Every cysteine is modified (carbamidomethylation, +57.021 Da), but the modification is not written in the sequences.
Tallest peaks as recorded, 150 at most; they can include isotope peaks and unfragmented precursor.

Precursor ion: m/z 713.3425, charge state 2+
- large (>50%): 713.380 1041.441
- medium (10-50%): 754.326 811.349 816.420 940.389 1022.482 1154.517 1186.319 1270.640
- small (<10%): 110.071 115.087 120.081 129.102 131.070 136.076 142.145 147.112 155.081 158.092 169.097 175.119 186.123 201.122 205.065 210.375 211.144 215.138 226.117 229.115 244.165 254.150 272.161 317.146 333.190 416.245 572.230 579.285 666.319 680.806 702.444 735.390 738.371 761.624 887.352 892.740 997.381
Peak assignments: y_1 at 175.119, y_3 at 333.190, y_7 at 754.326, y_8 at 811.349, y_9 at 940.389, y_10 at 1041.441, y_11 at 1154.517, b_3 at 272.161, y_1-NH3 at 158.092, b_3-H2O at 254.150, a_3 at 244.165, internal TL at 215.138, imm F at 120.081
Likeliest peptide: GTLITEGGGFCGTR
Conf.: 0.99
Theoretical neutral mass: 1424.6718 Da
Intensity explained: 54%
Cleavages seen: 7 of 13
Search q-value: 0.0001
Source protein: NAD(P)-binding domain-containing protein (CHLRE_06g274650v5, A0A2K3DNJ3)
Protein positions: 295-308
Precursor neutral mass: 1424.670 Da
Residues the ladder does not order: G1-L3, G8-C11, G12-T13

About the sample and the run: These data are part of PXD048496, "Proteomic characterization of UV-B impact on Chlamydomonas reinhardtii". Source species: Chlamydomonas reinhardtii. The sample: material: cells, membrane-enriched pellet; treatment: UV-B; time: 16 h; medium: High Salt Medium. The protease used was trypsin. Which instrument? Q Exactive HF.